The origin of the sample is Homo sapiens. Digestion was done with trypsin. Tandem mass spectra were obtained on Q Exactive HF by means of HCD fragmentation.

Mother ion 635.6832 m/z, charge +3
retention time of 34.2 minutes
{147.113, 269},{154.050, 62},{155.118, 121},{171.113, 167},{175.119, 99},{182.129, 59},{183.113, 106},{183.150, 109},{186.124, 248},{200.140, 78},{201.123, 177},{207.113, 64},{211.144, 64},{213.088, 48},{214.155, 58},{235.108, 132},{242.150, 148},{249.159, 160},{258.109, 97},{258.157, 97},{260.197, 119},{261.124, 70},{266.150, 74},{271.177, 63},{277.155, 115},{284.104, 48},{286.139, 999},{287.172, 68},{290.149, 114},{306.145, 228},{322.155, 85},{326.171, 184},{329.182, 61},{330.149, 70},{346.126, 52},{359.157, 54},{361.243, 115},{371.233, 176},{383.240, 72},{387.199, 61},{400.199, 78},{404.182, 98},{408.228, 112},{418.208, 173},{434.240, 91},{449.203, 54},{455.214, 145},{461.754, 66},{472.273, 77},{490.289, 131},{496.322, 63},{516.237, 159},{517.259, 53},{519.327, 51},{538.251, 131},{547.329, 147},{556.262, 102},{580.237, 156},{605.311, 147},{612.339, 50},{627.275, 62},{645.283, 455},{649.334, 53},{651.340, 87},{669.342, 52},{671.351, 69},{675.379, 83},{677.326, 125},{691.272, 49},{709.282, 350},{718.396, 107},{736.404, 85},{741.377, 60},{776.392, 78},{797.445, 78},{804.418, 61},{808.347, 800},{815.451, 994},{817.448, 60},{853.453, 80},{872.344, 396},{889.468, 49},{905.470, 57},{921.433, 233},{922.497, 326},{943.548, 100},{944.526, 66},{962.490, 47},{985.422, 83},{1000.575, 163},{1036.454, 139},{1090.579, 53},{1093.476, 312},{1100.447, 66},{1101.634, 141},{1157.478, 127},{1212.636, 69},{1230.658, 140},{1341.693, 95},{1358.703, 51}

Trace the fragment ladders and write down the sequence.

For the precursor at m/z 635.6832 in charge state 3+, the neutral mass is 1904.028 Da.

y series, C-terminal residue first, counted from water plus a proton (19.018):
y1 147.113: +128.095 = K
y2 260.197: +113.084 = L/I
y3 361.243: +101.046 = T
y4 490.289: +129.046 = E
y5 605.311: +115.022 = D
y6 718.396: +113.085 = L/I
y7 815.451: +97.055 = P
y8 943.548: +128.097 = K
y9 1000.575: +57.027 = G
y10 1101.634: +101.059 = T
y11 1230.658: +129.024 = E
y12 1358.703: +128.045 = Q
The whole peptide (MH+) lies 546.33 above the last y ion, matching a stretch of undetermined residues

The b ladder begins at 1.007 (a proton) and is read from the N-terminus:
b2 200.140: +199.133 = tentatively A + K, order unknown
b3 271.177: +71.037 = A
b4 434.240: +163.063 = Y
b5 547.329: +113.089 = L/I
b6 675.379: +128.050 = Q
b7 804.418: +129.039 = E
b8 905.470: +101.052 = T
b9 962.490: +57.020 = G
b10 1090.579: +128.089 = K

These steps get as far as {199.133}AYLQETGKPLDETLK, leaving the gaps open. Each L may be isoleucine.

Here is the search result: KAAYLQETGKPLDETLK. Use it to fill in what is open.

KA accounts for the 199.133 gap (calc. 199.132).
The peptide's calculated mass is 1904.025 Da.

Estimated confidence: almost certain
Fragment ions: y1 147.11; b2-H2O 182.13; b2-NH3 183.11; b2 200.14; y2 260.20; b3 271.18; TGK internal 287.17; AAY internal 306.15; PLD internal 326.17; DET internal 346.13; QET internal 359.16; y3 361.24; y7++ 408.23; b4 434.24; PLDE internal 455.21; y8++ 472.27; y4 490.29; a5 519.33; b5 547.33; PLDET internal 556.26; y5 605.31; PLDETL internal 669.34; y12-NH3++ 671.35; b6 675.38; y6 718.40; y13++ 736.40; y7-H2O 797.45; b7 804.42; y7 815.45; y15++ 853.45; b8 905.47; y8 943.55; b9 962.49; y9 1000.58; b10 1090.58; y10 1101.63; y11-H2O 1212.64; y11 1230.66; y12-NH3 1341.69; y12 1358.70